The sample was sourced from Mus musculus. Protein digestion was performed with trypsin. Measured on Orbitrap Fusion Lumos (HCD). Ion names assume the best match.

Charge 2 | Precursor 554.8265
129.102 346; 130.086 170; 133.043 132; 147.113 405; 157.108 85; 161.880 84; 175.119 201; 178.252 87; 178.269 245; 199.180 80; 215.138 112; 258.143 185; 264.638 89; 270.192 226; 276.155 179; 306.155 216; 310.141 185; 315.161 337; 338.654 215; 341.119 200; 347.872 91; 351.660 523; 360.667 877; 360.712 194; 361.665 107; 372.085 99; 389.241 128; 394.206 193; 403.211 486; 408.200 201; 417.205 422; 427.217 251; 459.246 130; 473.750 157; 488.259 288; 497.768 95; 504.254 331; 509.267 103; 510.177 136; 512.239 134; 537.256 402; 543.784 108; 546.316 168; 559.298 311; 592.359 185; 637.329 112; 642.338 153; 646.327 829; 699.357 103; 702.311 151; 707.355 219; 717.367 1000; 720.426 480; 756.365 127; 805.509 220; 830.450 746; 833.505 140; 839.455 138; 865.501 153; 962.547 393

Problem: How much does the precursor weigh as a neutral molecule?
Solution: 1107.638 Da, which is the difference m/z − 1.00728 multiplied by 2.

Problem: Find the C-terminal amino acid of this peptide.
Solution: K = lysine.

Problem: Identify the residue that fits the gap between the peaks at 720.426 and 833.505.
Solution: It works out to 113.079, which fits leucine or isoleucine (L/I) (residue mass 113.084).

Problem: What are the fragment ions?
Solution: {"720.426": "b6", "147.113": "y1", "962.547": "b8", "129.102": "y1-H2O", "270.192": "b2", "805.509": "a7", "360.712": "b6++", "258.143": "y2-H2O", "592.359": "b5", "276.155": "y2", "130.086": "y1-NH3", "546.316": "precursor-NH3++", "833.505": "b7", "839.455": "y7", "389.241": "y3"}

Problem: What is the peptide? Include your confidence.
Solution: RLPPQQIEK (firm, 99%)
Looks chimeric with: HALHC[Carbamidomethyl]TILASAGQQR [z=3] - y1 175.119, b4 459.246, y4 488.259, y5 559.298, y6 646.327, y7 717.367, y8 830.450